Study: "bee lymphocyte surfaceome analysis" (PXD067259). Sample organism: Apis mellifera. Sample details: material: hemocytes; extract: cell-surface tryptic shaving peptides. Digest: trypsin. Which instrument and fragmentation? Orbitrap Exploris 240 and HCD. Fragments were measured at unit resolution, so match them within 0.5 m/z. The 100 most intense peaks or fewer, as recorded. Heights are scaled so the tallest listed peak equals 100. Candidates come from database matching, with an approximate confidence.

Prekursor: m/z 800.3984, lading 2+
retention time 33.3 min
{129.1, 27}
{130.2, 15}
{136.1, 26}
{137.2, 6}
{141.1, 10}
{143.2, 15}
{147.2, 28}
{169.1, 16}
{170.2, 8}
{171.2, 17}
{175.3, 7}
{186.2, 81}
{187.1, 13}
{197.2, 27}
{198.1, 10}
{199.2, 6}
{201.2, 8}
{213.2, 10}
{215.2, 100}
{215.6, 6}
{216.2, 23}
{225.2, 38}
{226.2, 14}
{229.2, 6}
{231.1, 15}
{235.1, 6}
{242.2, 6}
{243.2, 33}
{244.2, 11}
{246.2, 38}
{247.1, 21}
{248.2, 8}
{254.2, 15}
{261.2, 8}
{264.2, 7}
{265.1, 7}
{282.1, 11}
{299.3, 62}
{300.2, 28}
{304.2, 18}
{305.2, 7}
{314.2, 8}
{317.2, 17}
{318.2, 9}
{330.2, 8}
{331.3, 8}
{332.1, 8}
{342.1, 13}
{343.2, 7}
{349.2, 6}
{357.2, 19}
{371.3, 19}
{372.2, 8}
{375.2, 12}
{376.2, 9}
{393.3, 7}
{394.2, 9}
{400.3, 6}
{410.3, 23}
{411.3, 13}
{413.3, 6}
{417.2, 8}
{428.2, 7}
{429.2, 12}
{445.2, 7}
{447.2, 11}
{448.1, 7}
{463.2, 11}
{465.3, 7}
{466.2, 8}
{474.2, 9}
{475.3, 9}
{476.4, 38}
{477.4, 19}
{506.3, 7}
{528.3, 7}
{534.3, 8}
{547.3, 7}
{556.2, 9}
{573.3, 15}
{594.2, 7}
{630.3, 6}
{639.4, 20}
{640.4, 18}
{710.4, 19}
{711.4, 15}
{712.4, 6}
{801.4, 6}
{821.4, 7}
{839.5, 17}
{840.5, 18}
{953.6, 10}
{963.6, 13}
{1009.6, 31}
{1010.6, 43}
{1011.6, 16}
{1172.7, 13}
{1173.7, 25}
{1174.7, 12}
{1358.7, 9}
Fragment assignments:
- y(1)+ +K, 147.2
- y(2)+ +V, 246.2
- y(3)+ +E, 375.2
- y(4)+ +T, 476.4
- y(5)+ +Y, 639.4
- y(6)+ +A, 710.4
- y(7)+ +E, 839.5
- y(9)+ +GL, 1009.6
- y(10)+ +Y, 1172.7
- b(2)+ +EL, 243.2
- b(3)+ +G, 300.2
- b(4)+ +Q, 428.2
- y(1)-H2O+, 129.1
- y(2)-NH3+, 229.2
- y(7)-H2O+, 821.4
- b(2)-H2O+, 225.2
- b(3)-H2O+, 282.1
- b(4)-H2O+, 410.3
- b(5)-H2O+, 573.3
- b(6)-H2O+, 630.3
- a(2)+, 215.2
- a(4)+, 400.3
- imm(Y), 136.1
Match: ELGQYGLEAYTEVK [confident]
Molecular formula: C72H110N16O25; Theoretical neutral mass: 1598.7828 Da; Share of listed intensity explained: 35%; Protein: Aldehyde dehydrogenase, mitochondrial (550687, A0A7M7R7A7); Position in protein: 486-499; Residues the ladder does not order: E1-L2, G6-L7